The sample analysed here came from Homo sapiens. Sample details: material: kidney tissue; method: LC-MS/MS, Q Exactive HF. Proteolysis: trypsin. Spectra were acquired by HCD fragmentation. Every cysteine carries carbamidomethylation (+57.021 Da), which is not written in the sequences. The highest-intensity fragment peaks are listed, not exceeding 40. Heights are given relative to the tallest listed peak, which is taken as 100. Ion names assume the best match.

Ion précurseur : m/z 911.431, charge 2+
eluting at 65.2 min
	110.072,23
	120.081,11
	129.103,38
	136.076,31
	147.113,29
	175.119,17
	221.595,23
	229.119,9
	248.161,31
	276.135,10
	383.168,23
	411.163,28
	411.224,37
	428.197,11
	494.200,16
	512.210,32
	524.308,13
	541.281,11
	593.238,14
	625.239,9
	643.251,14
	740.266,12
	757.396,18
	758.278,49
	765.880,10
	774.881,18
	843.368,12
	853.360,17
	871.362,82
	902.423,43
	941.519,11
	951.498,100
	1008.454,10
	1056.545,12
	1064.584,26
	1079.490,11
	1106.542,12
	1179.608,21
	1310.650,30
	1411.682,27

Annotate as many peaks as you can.
y1 = 147.11, y2 = 248.16, y3 = 411.22, y4 = 524.31, y8 = 951.50, y9 = 1064.58, y10 = 1179.61, y11 = 1310.65, y13^2 = 774.88, b4 = 411.16, b5 = 512.21, b6 = 643.25, b7 = 758.28, b8 = 871.36, b11^2 = 593.24, y1-H2O = 129.10, y13-H2O^2 = 765.88, b5-H2O = 494.20, b6-H2O = 625.24, b7-H2O = 740.27, b8-H2O = 853.36, a4 = 383.17, a8 = 843.37, precursor-H2O^2 = 902.42, internal-DI = 229.12, internal-IPGC = 428.20, internal-PGCLL = 541.28, H immonium = 110.07, Y immonium = 136.08

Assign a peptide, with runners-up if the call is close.
TGDHTMDIPGCLLYTK, probability 0.99

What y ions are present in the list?
y1, y2, y3, y4, y8, y9, y10, y11 and y13.

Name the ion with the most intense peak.
For m/z 951.498, the assignment is y8: the last 8 residues (PGCLLYTK), charge 1+.